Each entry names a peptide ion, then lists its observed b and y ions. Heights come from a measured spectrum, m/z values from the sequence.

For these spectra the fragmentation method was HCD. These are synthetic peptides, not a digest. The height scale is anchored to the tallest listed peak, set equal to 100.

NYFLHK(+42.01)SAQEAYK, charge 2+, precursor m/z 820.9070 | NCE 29
147.113 / 50 [y1]
278.114 / 48 [b2]
310.176 / 43 [y2]
381.213 / 42 [y3]
425.182 / 87 [b3]
510.256 / 14 [y4]
552.278 / 45 [y9(2+)]
608.820 / 21 [y10(2+)]
630.804 / 16 [b10(2+)]
666.323 / 24 [b11(2+)]
682.354 / 65 [y11(2+)]
763.886 / 22 [y12(2+)]
796.384 / 74 [y7]
845.430 / 25 [b6]
966.489 / 85 [y8]
1103.548 / 100 [y9]
1216.632 / 50 [y10]
1331.638 / 41 [b11]
1363.700 / 22 [y11]

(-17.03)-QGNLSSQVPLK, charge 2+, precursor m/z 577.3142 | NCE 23
147.113 / 26 [y1]
260.197 / 5 [y2]
283.104 / 50 [b3]
357.250 / 100 [y3]
396.188 / 29 [b4]
456.318 / 11 [y4]
483.220 / 30 [b5]
584.377 / 11 [y5]
671.409 / 52 [y6]
698.310 / 11 [b7]
758.441 / 79 [y7]
797.379 / 30 [b8]
1007.516 / 9 [b10]

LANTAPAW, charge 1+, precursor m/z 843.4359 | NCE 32
185.128 / 5 [b2]
205.097 / 15 [y1]
276.134 / 23 [y2]
299.171 / 8 [b3]
373.187 / 100 [y3]
400.219 / 12 [b4]
444.224 / 9 [y4]
471.256 / 10 [b5]

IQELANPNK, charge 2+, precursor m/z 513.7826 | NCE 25
147.113 / 2 [y1]
242.150 / 46 [b2]
358.208 / 15 [y3]
371.193 / 15 [b3]
457.241 / 16 [y8(2+)]
472.251 / 9 [y4]
484.277 / 3 [b4]
543.289 / 15 [y5]
555.314 / 2 [b5]
656.373 / 20 [y6]
669.357 / 2 [b6]
785.415 / 100 [y7]
913.474 / 13 [y8]

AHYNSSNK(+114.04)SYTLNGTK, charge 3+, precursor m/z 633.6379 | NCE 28
147.113 / 12 [y1]
209.103 / 43 [b2]
305.182 / 10 [y3]
372.167 / 9 [b3]
419.225 / 14 [y4]
486.210 / 6 [b4]
508.731 / 32 [b8(2+)]
532.309 / 14 [y5]
552.247 / 17 [b9(2+)]
563.299 / 15 [y9(2+)]
573.242 / 6 [b5]
620.320 / 6 [y10(2+)]
660.274 / 9 [b6]
707.352 / 7 [y12(2+)]
764.374 / 15 [y13(2+)]
774.317 / 26 [b7]
796.420 / 68 [y7]
845.905 / 32 [y14(2+)]
883.452 / 100 [y8]
1016.454 / 4 [b8]

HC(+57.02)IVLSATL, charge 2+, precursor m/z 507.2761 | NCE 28
132.102 / 100 [y1]
233.150 / 74 [y2]
298.097 / 13 [b2]
355.686 / 10 [b6(2+)]
411.181 / 22 [b3]
441.729 / 20 [b8(2+)]
510.249 / 53 [b4]
623.333 / 76 [b5]
710.365 / 48 [b6]
781.403 / 76 [b7]

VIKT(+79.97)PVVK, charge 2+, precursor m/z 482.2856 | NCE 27
147.113 / 15 [y1]
213.160 / 26 [b2]
246.181 / 10 [y2]
341.255 / 3 [b3]
376.209 / 29 [y6(2+)]
432.751 / 44 [y7(2+)]
442.302 / 35 [y4]
522.269 / 5 [b4]
623.316 / 9 [y5]
718.390 / 4 [b6]
751.411 / 100 [y6]
817.458 / 2 [b7]
864.495 / 15 [y7]

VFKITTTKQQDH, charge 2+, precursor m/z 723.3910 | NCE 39
156.077 / 100 [y1]
247.144 / 20 [b2]
271.104 / 37 [y2]
375.239 / 10 [b3]
399.162 / 19 [y3]
479.733 / 5 [y8(2+)]
488.323 / 36 [b4]
527.221 / 19 [y4]
600.323 / 8 [y10(2+)]
655.316 / 16 [y5]
756.363 / 18 [y6]
857.411 / 20 [y7]
958.459 / 53 [y8]
1071.543 / 24 [y9]
1199.638 / 7 [y10]

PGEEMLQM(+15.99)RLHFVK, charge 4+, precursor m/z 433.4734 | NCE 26
147.113 / 22 [y1]
155.081 / 10 [b2]
197.128 / 6 [y3(2+)]
246.181 / 15 [y2]
284.124 / 22 [b3]
358.867 / 4 [y8(3+)]
393.250 / 19 [y3]
396.562 / 9 [y9(3+)]
400.250 / 4 [y6(2+)]
413.167 / 100 [b4]
440.242 / 5 [y10(3+)]
446.881 / 6 [b11(3+)]
473.768 / 32 [y7(2+)]
530.309 / 15 [y4]
537.797 / 93 [y8(2+)]
544.207 / 79 [b5]
544.747 / 5 [b9(2+)]
545.278 / 6 [y13(3+)]
594.340 / 52 [y9(2+)]
657.291 / 9 [b6]
659.860 / 25 [y10(2+)]
669.818 / 11 [b11(2+)]
724.381 / 32 [y11(2+)]